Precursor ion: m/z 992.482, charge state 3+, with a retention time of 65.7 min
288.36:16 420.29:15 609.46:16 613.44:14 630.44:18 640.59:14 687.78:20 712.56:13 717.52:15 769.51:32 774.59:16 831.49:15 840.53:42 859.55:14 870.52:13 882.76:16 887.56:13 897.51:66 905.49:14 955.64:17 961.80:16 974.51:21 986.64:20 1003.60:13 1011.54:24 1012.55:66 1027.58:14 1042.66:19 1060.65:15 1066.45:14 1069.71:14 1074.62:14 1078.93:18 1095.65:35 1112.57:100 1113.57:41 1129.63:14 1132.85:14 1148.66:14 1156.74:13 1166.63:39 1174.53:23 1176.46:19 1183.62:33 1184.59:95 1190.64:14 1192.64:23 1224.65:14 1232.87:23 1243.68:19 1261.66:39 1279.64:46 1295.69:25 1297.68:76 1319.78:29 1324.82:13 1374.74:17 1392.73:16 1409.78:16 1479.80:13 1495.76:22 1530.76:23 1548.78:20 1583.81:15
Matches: {"ASFNPLSSTSAESLSSILATNGAC(cam)TGYLR": 0.99}
Molecular formula: C126H203N35O46S; Explained intensity: 49%; Cleavages seen: 16 of 28; Source protein: LIM domain-binding protein 3 isoform X1 (LDB3, A0A6J0ULN4); Location: 118-146; Precursor neutral mass: 2974.424 Da; Residues the ladder does not order: A1-N4, P5-L6, S8-T9, S10-E12, G22-A23, T25-Y27, L28-R29
Fragment assignments: y10 at 1112.57, y8 at 897.51, b13 at 1279.64, y7 or b17^2+ at 840.53, y10 M+1 at 1113.57, y11-NH3 at 1166.63, b13-H2O at 1261.66, y11 at 1183.62, y6 at 769.51, y9 at 1011.54, b12-H2O at 1174.53, b12 at 1192.64, b10-H2O at 974.51, p-H2O^3+ at 986.64, b16-H2O at 1548.78, b6 at 630.44, b14-H2O at 1374.74, y5 at 609.46, y2 at 288.36, y13 at 1409.78, b7 at 717.52, b4 at 420.29, y15 at 1583.81, b17-H2O^2+ at 831.49, b9 at 905.49, b6-NH3 at 613.44, b15 at 1479.80, b9-H2O at 887.56

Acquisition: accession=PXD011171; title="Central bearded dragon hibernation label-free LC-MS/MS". The sample was taken from Pogona vitticeps. Proteolysis: trypsin. The instrument used was Orbitrap Fusion Lumos. Fragment masses are of low resolution, good to about 0.5 m/z.